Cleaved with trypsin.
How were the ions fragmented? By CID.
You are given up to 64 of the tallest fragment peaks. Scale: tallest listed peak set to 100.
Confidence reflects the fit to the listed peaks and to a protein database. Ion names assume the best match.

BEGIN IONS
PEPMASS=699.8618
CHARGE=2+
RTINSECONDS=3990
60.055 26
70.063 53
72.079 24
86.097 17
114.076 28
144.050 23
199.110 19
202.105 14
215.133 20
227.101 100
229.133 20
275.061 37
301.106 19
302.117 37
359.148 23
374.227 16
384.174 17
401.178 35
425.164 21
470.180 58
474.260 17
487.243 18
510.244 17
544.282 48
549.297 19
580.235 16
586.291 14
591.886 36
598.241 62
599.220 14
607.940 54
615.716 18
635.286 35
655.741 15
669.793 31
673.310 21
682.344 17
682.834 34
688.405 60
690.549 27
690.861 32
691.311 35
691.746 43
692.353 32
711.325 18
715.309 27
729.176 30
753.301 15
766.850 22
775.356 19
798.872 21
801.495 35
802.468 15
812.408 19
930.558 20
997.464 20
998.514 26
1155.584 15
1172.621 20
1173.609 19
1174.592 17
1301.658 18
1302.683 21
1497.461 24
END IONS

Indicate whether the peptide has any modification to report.
Nope.

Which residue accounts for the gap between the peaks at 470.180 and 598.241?
The interval measures 128.061 and matches glutamine (Q), residue mass 128.059.

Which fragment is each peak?
70.063 imm P
72.079 imm V
86.097 imm L/I
199.110 a2
227.101 b2
229.133 y2-NH3
470.180 b4
474.260 y4
580.235 b5-H2O
598.241 b5
688.405 y6
690.861 precursor-H2O++
711.325 b6
1155.584 y10-NH3
1172.621 y10
1301.658 y11

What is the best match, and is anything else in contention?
{"PEDQQLTLEVAR": "confident"}

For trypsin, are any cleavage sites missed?
None were missed.